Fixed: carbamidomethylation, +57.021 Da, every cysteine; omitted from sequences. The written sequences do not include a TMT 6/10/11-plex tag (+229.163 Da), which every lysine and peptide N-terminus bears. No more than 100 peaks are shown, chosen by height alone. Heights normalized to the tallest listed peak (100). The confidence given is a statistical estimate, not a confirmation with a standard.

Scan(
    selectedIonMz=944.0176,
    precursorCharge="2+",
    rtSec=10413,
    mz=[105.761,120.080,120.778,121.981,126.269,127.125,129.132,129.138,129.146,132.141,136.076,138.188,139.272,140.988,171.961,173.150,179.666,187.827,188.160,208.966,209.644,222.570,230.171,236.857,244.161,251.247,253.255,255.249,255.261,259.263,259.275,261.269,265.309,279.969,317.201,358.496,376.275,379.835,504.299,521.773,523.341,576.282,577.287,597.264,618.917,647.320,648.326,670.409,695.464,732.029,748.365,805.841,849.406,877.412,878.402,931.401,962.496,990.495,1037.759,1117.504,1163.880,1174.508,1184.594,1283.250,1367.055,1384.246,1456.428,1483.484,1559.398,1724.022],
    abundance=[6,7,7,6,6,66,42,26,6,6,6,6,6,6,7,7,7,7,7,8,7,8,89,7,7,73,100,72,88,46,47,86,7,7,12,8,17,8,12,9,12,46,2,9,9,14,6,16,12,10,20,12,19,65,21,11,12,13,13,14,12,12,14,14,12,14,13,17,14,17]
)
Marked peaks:
mz,ion
376.275,y1
523.341,y2
670.409,y3
317.201,b1
576.282,b4
647.320,b5
748.365,b6
877.412,b7
990.495,b8
962.496,a8
120.080,immonium F
230.171,whole tag
127.125,reporter ion
129.132,reporter ion
129.138,reporter ion
129.146,reporter ion
577.287,b4 isotope
648.326,b5 isotope
Candidate sequences:
#1 SGSDATEILNFFK (99%)
Elemental formula: C80[13C]8H137N17[15N]2O26
Calculated monoisotopic mass: 1886.0191 Da
Precursor mass error: +0.8 ppm
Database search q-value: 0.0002
Source protein: Methyltransferase FkbM domain-containing protein (MGAL_10B079460, A0A8B6DT32)
Taxon: Mytilus galloprovincialis

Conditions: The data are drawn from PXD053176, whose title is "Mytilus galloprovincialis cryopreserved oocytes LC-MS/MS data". Sample organism: Mytilus galloprovincialis. Recorded for this sample: material: oocytes; multiplexed conditions: seawater control, DMSO 1.5 M, ethylene glycol 1.5 M, each cryoprotectant with flash freezing or monitored slow freezing; fraction: 6. Protease for the digest: trypsin. Tandem mass spectra were obtained on LTQ Orbitrap Elite.